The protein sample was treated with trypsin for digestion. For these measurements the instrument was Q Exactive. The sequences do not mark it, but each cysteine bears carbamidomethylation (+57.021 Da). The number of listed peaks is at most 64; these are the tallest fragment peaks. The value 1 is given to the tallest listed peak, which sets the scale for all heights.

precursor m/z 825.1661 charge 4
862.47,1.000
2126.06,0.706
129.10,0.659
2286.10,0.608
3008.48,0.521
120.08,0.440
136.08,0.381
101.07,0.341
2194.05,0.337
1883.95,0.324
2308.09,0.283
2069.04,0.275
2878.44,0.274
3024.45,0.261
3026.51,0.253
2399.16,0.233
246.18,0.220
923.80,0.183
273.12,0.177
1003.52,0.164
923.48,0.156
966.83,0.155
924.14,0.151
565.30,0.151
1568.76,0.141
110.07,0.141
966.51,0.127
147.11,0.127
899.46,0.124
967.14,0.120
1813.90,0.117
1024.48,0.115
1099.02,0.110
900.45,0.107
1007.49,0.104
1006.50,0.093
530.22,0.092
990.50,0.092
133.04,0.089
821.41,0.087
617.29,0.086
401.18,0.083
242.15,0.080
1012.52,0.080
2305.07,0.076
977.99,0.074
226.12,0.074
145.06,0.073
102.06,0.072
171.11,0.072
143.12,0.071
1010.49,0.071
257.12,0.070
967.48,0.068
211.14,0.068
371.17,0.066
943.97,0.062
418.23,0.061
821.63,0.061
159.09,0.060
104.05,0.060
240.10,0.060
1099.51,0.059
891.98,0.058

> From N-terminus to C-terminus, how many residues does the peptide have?
It contains 32 residues.

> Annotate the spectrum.
mz,ion
147.11,y1 +K
246.18,y2 +V
418.23,y4 +GD
565.30,y5 +F
862.47,y8 +PTV
1883.95,y17
977.99,y18^2 +A
1006.50,y19^2 +G
2069.04,y20 +G
2126.06,y21 +G
2286.10,y22 +C
2399.16,y23 +L
923.48,y27^3
966.51,y28^3 +E
145.06,b2 +SG
273.12,b3 +Q
401.18,b4 +Q
530.22,b5 +E
899.46,b9
1012.52,b10 +L
1024.48,b21^2
2308.09,b23 +FI
129.10,y1-18
3008.48,y29-17
1568.76,y30-17^2
226.12,internal QP
242.15,internal IQ
257.12,internal QQ
617.29,internal PTVFGD
101.07,imm(Q)
102.06,imm(E)
120.08,imm(F)
133.04,imm(C(cam))
136.08,imm(Y)

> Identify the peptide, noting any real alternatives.
SGQQEGAKLLCGGGAAADRGYFIQPTVFGDVK - 0.99

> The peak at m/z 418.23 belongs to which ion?
Ion y4 is the peak at m/z 418.23: the last 4 residues (GDVK), charge 1+.